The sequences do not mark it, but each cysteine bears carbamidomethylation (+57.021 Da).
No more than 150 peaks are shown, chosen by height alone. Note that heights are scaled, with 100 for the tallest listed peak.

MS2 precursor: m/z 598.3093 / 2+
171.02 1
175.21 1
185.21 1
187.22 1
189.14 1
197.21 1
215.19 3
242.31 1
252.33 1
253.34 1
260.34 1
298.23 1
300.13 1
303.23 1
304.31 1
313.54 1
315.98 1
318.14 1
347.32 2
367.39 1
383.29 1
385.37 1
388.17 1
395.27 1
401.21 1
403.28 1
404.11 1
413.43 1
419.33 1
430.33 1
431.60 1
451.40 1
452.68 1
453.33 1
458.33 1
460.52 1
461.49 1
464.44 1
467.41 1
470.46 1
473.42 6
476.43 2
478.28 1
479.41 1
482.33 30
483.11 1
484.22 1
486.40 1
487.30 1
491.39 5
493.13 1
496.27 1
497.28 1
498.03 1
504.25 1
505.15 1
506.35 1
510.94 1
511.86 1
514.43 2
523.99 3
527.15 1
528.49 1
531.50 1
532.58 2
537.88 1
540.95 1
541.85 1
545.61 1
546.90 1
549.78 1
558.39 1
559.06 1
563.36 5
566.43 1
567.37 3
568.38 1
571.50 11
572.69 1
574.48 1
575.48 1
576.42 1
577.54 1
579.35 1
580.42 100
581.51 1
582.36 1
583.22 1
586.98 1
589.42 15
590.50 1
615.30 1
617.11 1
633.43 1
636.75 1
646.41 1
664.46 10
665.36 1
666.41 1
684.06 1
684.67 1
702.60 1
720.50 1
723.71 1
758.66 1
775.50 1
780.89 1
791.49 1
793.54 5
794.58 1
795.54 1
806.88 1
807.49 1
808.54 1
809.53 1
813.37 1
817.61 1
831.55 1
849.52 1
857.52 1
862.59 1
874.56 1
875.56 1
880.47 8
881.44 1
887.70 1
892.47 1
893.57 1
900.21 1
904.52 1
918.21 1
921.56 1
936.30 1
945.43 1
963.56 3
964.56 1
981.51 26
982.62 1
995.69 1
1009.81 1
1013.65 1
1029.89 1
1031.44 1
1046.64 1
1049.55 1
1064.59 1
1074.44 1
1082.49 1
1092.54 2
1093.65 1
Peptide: LTTSETSESLK (firm, 99%)
Modified residues: none | Elemental formula: C49H86N12O22 | Share of listed intensity explained: 38% | Backbone bonds with an ion: 5 of 10
Assigned peaks: 215.19 is b2; 482.33 is y9-H2O(2+); 491.39 is y9(2+); 563.36 is y5; 589.42 is precursor-H2O(2+); 664.46 is y6; 665.36 is y6 iso1; 793.54 is y7; 794.58 is y7 iso1; 880.47 is y8; 881.44 is y8 iso1; 963.56 is y9-H2O; 964.56 is y9-H2O iso1; 981.51 is y9; 982.62 is y9 iso1

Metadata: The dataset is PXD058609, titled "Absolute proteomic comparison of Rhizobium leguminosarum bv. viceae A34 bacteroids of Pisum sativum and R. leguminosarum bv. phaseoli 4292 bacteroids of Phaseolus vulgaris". Sample details: material: root nodule bacteroids. Proteins were subjected to digestion with trypsin. Note that the data were acquired on LTQ Orbitrap with CID fragmentation. Fragment masses are of low resolution, good to about 0.5 m/z.